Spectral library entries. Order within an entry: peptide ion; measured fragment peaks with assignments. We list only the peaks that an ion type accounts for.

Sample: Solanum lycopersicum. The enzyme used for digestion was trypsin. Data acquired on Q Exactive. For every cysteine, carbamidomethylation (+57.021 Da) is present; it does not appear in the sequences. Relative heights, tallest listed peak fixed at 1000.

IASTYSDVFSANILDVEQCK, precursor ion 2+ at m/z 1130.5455
(136.076, 234) [Y immonium]
(157.134, 96) [a2]
(185.129, 301) [b2]
(254.150, 69) [b3-H2O]
(307.145, 343) [y2]
(334.139, 63) [internal-STY-H2O]
(352.150, 68) [internal-STY]
(355.199, 207) [b4-H2O]
(366.128, 62) [internal-YSD]
(386.203, 68) [internal-SANI]
(417.191, 120) [y3-H2O]
(418.178, 88) [y3-NH3]
(435.205, 121) [y3]
(546.238, 114) [y4-H2O]
(564.246, 519) [y4]
(663.309, 426) [y5]
(738.331, 77) [b7]
(778.343, 523) [y6]
(891.418, 442) [y7]
(1004.509, 277) [y8]
(1118.552, 271) [y9]
(1189.596, 344) [y10]
(1276.616, 865) [y11]
(1423.688, 1000) [y12]
(1522.751, 271) [y13]
(1637.791, 91) [y14]
(1724.809, 369) [y15]
Reliability: very strong

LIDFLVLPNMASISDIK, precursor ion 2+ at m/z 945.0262
(120.081, 472) [F immonium]
(129.102, 160) [y1-H2O]
(130.086, 31) [y1-NH3]
(147.112, 36) [y1]
(173.128, 33) [internal-SI-CO]
(183.149, 97) [internal-LP-CO]
(185.165, 45) [internal-LV-CO]
(199.181, 188) [a2]
(201.123, 64) [internal-SI]
(211.144, 111) [internal-LP]
(212.103, 43) [internal-PN]
(213.160, 64) [internal-LV]
(227.176, 181) [b2]
(229.118, 54) [internal-ID]
(233.164, 57) [internal-FL-CO]
(235.109, 57) [internal-DF-CO]
(260.197, 42) [y2]
(261.160, 130) [internal-FL]
(263.104, 189) [internal-DF]
(326.245, 38) [internal-LVL]
(342.203, 323) [b3]
(360.230, 54) [internal-FLV]
(376.188, 438) [internal-IDF]
(414.183, 56) [internal-PNMA]
(461.276, 164) [a4]
(462.257, 54) [y4]
(473.313, 35) [internal-FLVL]
(475.255, 237) [internal-DFLV]
(489.271, 354) [b4]
(557.334, 37) [y5-H2O]
(574.360, 42) [a5]
(602.357, 139) [b5]
(662.370, 124) [y6]
(701.419, 62) [b6]
(733.414, 46) [y7]
(1058.520, 43) [y10-NH3]
(1075.546, 1000) [y10]
(1188.627, 468) [y11]
(1287.699, 274) [y12]
(1400.780, 62) [y13]
Reliability: very strong

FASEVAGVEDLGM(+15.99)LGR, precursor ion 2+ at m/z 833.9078
(120.081, 647) [F immonium]
(175.119, 118) [y1]
(191.118, 272) [a2]
(219.113, 430) [b2]
(228.136, 63) [internal-VAG]
(286.139, 62) [internal-GVE]
(288.134, 76) [b3-H2O]
(306.145, 204) [b3]
(316.150, 264) [internal-SEV]
(345.226, 59) [y3]
(387.187, 178) [internal-ASEV]
(417.175, 342) [b4-H2O]
(435.187, 202) [b4]
(516.244, 63) [b5-H2O]
(598.367, 251) [y6-CH4SO]
(662.372, 389) [y6]
(777.383, 165) [y7]
(842.439, 415) [y8-CH4SO]
(906.432, 455) [y8]
(998.526, 688) [y10-CH4SO]
(1062.521, 936) [y10]
(1069.562, 933) [y11-CH4SO]
(1133.562, 1000) [y11]
(1168.625, 306) [y12-CH4SO]
(1232.627, 227) [y12]
Reliability: very strong

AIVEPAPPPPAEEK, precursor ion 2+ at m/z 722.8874
(129.102, 52) [y1-H2O]
(141.102, 31) [internal-PA-CO]
(147.113, 49) [y1]
(157.133, 214) [a2]
(169.097, 67) [internal-PA]
(185.129, 466) [b2]
(229.119, 60) [internal-VE]
(284.197, 218) [b3]
(363.202, 36) [internal-PAPP]
(384.201, 107) [y7^2]
(413.241, 48) [b4]
(432.726, 566) [y8^2]
(670.341, 252) [y6]
(767.394, 355) [y7]
(864.445, 1000) [y8]
(935.489, 53) [y9]
(1032.534, 383) [y10]
Reliability: very strong